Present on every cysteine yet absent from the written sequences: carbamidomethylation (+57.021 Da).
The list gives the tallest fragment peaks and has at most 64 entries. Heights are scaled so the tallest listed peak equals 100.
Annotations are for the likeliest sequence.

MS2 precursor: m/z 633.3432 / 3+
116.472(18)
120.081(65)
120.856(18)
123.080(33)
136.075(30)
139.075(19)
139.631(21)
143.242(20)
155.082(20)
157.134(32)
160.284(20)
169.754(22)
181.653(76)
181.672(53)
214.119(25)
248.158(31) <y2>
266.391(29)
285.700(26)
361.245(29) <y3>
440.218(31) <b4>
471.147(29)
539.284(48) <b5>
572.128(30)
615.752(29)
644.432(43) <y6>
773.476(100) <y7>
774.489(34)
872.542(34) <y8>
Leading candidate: PNEVVSVGDEVEALVLTK
Assignment confidence: probable
Elemental formula: C83H140N20O30; Calculated mass: 1897.0044 Da; Precursor mass error: +1.8 ppm; Bond coverage: 7 of 17; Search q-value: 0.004; Source protein: Small ribosomal subunit protein bS1 (rpsA, P9WH43); Taxon: Mycobacterium tuberculosis; Specificity: one end was not made by the enzyme; Order not fixed by the main ion series: P1-V4, S6-E10, A13-V15, T17-K18

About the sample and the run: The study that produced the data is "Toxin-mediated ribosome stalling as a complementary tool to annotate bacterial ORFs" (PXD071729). The sample was obtained from Mycobacterium tuberculosis H37Rv. Digestion: trypsin. Instrument for these spectra: Orbitrap Eclipse.